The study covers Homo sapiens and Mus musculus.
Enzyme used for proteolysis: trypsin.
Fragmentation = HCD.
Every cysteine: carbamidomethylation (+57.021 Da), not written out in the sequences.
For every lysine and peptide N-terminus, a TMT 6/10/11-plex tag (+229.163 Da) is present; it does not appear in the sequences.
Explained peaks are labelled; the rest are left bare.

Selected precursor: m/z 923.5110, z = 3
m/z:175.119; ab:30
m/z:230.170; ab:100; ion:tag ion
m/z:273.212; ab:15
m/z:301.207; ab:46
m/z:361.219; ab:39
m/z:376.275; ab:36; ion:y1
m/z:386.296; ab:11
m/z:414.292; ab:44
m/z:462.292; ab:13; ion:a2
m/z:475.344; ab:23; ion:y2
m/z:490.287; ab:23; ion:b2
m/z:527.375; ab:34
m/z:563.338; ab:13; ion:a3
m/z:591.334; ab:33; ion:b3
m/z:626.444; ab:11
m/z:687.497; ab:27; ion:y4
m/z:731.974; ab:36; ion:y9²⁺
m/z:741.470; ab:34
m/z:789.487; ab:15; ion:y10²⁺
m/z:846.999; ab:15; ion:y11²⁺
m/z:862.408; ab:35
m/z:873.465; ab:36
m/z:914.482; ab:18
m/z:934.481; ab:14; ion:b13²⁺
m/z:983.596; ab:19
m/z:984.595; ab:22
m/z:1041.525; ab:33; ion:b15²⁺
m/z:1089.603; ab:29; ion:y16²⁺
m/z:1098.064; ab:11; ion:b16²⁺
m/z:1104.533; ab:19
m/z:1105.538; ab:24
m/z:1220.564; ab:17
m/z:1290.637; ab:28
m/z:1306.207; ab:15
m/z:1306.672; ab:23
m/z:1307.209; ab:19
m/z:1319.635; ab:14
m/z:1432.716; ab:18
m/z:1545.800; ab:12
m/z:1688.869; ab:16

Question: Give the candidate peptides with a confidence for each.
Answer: PYTPVSSDDDKGFVDLVVK 0.90

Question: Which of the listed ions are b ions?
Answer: b2, b3, b13, b15 and b16.

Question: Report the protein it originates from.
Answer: NADH-cytochrome b5 reductase 3 (Cyb5r3, Q9DCN2, Mus musculus), residues 93 to 111.

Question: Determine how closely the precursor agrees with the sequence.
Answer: The calculated m/z equals 923.5157; accordingly, the error equals -5.1 ppm.

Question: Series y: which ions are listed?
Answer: y1, y2, y4, y9, y10, y11 and y16.